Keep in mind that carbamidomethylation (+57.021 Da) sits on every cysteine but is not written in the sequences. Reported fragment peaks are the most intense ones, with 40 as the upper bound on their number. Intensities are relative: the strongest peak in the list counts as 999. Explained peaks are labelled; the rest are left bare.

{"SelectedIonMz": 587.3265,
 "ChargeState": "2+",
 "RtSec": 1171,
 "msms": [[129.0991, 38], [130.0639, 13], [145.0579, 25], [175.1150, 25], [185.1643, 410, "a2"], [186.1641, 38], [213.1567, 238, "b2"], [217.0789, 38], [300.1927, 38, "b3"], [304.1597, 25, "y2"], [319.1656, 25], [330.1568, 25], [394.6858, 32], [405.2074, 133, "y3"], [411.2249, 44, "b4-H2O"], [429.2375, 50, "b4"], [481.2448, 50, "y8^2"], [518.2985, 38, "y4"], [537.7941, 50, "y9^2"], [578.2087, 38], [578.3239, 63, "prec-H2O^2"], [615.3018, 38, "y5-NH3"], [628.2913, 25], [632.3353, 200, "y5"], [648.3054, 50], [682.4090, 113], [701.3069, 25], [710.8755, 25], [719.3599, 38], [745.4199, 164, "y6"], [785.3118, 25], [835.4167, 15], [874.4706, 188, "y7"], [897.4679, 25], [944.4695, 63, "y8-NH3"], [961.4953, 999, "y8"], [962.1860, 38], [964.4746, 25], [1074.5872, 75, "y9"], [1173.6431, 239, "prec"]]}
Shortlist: {"VLSELNLTER": "99%"}
Modified residues: none
Calculated monoisotopic mass: 1172.6401 Da
Share of listed intensity explained: 82%
Bonds covered: 8 of 9
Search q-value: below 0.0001
Neutral mass: 1172.638 Da

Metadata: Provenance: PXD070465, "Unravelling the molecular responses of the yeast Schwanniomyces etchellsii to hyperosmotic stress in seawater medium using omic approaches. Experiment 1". Sample details: organism: Schwanniomyces etchellsii; strain: CECT 11406; material: yeast cells. The proteins underwent trypsin digestion. Instrument for these spectra: TripleTOF 6600+.